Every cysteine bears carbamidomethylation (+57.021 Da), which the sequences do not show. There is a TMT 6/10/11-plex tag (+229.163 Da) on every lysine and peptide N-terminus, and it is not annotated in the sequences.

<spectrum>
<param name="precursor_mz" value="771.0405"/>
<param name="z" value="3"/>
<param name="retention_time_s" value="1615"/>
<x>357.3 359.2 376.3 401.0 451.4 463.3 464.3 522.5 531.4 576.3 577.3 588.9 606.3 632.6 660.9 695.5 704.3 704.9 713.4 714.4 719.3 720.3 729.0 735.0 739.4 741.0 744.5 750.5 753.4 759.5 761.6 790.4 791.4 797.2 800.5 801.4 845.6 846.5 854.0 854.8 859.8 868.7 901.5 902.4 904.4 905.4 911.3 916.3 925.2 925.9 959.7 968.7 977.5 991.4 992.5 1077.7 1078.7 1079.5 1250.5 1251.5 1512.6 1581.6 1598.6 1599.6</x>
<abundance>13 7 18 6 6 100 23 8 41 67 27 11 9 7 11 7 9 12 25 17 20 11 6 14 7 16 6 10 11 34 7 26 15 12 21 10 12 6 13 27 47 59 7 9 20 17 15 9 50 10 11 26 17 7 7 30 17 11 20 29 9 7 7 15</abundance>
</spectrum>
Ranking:
  ESCIANSGSDCTSHLSK | 0.99
Formula: C87[13C]8H157N25[15N]2O35S2 | Calculated mass: 2310.0986 Da | Error: +0.5 ppm | Cleavages seen: 15 of 16 | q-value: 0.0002 | Source protein: Flap endonuclease GEN homolog 1 (GEN1, Q17RS7) | Location: 705-721 | Measured neutral mass: 2310.100 Da | Order not fixed by the main ion series: S2-C3
Peaks accounted for:
463.3,y2
576.3,y3
868.7,b14^2+
925.2,b15^2+
859.8,b14-H2O^2+ or b14-NH3^2+
531.4,y7^2+
577.3,y3 M+1
790.4,b5
713.4,y4
464.3,y2 M+1
800.5,y5
719.3,b4
904.4,b6
1250.5,b10
376.3,y1
791.4,b5 M+1
357.3,y4^2+
797.2,y13^2+
720.3,b4 M+1
660.9,y10^2+
588.9,y8^2+
801.4,y5 M+1
704.3,y11^2+
606.3,b3
1581.6,b13-NH3
991.4,b7
901.5,y6
359.2,b1
761.6,y12^2+
632.6,y9^2+
1598.6,b13
401.0,y5^2+
451.4,y6^2+

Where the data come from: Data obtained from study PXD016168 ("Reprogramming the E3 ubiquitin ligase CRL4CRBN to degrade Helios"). The analysed material came from Homo sapiens. Peptides were generated by digestion with trypsin. Fragmentation was carried out by CID, with Orbitrap Fusion Lumos as the instrument. The fragment scans are low resolution (about ±0.5 m/z).